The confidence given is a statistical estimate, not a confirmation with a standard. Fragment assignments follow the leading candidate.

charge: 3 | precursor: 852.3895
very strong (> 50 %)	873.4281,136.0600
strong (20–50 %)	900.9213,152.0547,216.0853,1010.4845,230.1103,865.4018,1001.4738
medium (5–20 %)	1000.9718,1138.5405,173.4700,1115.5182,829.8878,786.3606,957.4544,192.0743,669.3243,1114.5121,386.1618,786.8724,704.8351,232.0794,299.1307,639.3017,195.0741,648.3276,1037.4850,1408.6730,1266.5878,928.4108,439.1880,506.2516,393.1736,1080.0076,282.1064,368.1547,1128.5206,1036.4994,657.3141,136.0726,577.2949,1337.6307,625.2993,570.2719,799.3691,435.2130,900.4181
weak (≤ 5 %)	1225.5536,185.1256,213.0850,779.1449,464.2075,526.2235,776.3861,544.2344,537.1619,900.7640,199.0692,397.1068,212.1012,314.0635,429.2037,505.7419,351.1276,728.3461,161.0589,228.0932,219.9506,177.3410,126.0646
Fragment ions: 185.1256 [y1] | 435.2130 [y3] | 506.2516 [y4] | 577.2949 [y5] | 648.3276 [y6] | 776.3861 [y7] | 873.4281 [y8] | 1010.4845 [y9] | 505.7419 [y9^2] | 1138.5405 [y10] | 1266.5878 [y11] | 1337.6307 [y12] | 669.3243 [y12^2] | 1408.6730 [y13] | 704.8351 [y13^2] | 786.3606 [y14^2] | 829.8878 [y15^2] | 865.4018 [y16^2] | 900.9213 [y17^2] | 957.4544 [y18^2] | 1000.9718 [y19^2] | 1036.4994 [y20^2] | 1080.0076 [y21^2] | 230.1103 [b2] | 397.1068 [b3] | 625.2993 [y11-NH3^2] | 1114.5121 [y22-H3PO4^2] | 212.1012 [b2-H2O] | 213.0850 [b2-NH3] | 299.1307 [b3-H3PO4] | 386.1618 [b4-H3PO4] | 537.1619 [b5-H2O] | 544.2344 [b6-H3PO4] | 657.3141 [b7-H3PO4] | 728.3461 [b8-H3PO4] | 799.3691 [b9-H3PO4] | 393.1736 [internal AASY] | 136.0726 [imm. Y] | 786.8724 [y14^2 isotope] | 1001.4738 [y19^2 isotope]
Hits: {"TQS[+79.9663]SASLAASYAAQQHPQAAASYR[+10.0083]": "fairly confident"}
Formula: C98[13C]6H162N29[15N]4O40P | Monoisotopic mass: 2554.1477 Da | Precursor error: -0.4 ppm | Bonds covered: 21 of 23 | Source protein: RNA-binding protein 14 (RBM14, Q96PK6) | Protein positions: 518-541 | Precursor neutral mass: 2554.147 Da

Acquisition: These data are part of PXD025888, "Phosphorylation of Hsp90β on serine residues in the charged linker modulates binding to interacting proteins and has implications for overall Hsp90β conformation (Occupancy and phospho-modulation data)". The biological source of the sample is Homo sapiens. Data acquired on Orbitrap Fusion.